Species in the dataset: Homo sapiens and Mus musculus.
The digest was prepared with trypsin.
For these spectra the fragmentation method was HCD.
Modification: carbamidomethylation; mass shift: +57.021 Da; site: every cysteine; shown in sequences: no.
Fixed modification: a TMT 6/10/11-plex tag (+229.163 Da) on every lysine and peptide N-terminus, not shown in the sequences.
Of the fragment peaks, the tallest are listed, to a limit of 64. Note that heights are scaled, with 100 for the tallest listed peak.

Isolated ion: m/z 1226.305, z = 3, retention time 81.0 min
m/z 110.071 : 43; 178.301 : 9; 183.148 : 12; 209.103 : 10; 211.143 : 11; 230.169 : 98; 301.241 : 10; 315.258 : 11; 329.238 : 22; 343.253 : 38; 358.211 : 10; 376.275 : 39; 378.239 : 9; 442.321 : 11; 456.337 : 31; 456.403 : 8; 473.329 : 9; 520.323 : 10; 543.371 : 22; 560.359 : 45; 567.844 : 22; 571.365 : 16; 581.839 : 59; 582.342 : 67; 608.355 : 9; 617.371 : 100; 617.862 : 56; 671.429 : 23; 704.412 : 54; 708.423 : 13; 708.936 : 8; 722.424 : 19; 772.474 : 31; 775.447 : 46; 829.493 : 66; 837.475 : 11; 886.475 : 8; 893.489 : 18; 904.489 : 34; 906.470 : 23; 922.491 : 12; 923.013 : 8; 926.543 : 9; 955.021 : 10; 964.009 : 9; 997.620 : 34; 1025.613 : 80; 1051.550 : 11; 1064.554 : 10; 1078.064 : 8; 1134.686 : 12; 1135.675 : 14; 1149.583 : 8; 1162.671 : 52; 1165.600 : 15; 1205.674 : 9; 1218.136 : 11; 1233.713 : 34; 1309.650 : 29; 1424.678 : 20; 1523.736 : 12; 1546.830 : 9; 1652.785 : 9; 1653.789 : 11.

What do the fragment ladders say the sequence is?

In neutral form, the 3+ precursor at m/z 1226.305 has a mass of 3675.893 Da.

y ladder, read from the C-terminal end, beginning with water plus a proton (19.018):
y1 376.275: +357.257 = K(+229.16)
y3 560.359: +184.084 = possibly P + S (order not shown)
y4 617.371: +57.012 = G
y5 704.412: +87.041 = S
y6 775.447: +71.035 = A
y7 904.489: +129.042 = E
y8 1051.550: +147.061 = F
y9 1165.600: +114.050 = N
y11 1309.650: +144.050 = possibly G + S (order not shown)
y12 1424.678: +115.028 = D
y13 1523.736: +99.058 = V
y14 1652.785: +129.049 = E
Last y -> MH+ (whole peptide): 2024.12 = an open gap

b ions read from the N-terminal end; the starting point is a proton (1.007):
b1 343.253: +342.246 = L/I with the terminal +229.16
b2 456.337: +113.084 = L/I
b3 543.371: +87.034 = S
b4 671.429: +128.058 = Q
b5 772.474: +101.045 = T
b6 829.493: +57.019 = G
b7 926.543: +97.050 = P
b8 1025.613: +99.070 = V
b9 1162.671: +137.058 = H
b10 1233.713: +71.042 = A

b 1233.713 plus y 1652.785 differs from the neutral mass plus two protons by 791.41 = an open gap

Result: LLSQTGPVHA<gap 791.41>EVD<gap 144.050>NFEASG<gap 184.084>K, incomplete where a mass is shown. L = Leu or Ile.

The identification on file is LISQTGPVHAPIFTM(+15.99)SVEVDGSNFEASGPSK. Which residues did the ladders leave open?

PIFTM(+15.99)SV accounts for the 791.41 gap (calc. 791.389).
GS accounts for the 144.050 gap (calc. 144.053).
PS accounts for the 184.084 gap (calc. 184.085).
Its calculated mass is 3675.886 Da, and the precursor gives 3675.893.

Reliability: 99%
Ion assignments: [(110.071, "Imm-H"), (183.148, "internal-PI-CO"), (209.103, "internal-HA"), (211.143, "internal-PI"), (230.169, "whole tag"), (315.258, "a1"), (343.253, "b1"), (358.211, "internal-PIF"), (376.275, "y1"), (456.337, "b2"), (543.371, "b3"), (560.359, "y3"), (581.839, "b9++"), (582.342, "b9++ isotope"), (608.355, "b10-H2O++"), (617.371, "y4"), (671.429, "b4"), (704.412, "y5"), (722.424, "b12++"), (772.474, "b5"), (775.447, "y6"), (829.493, "b6"), (837.475, "b14-H2O++"), (886.475, "y7-H2O"), (904.489, "y7"), (926.543, "b7"), (997.620, "a8"), (1025.613, "b8"), (1051.550, "y8"), (1162.671, "b9"), (1165.600, "y9"), (1233.713, "b10"), (1309.650, "y11"), (1424.678, "y12"), (1523.736, "y13"), (1652.785, "y14"), (1653.789, "y14 isotope")]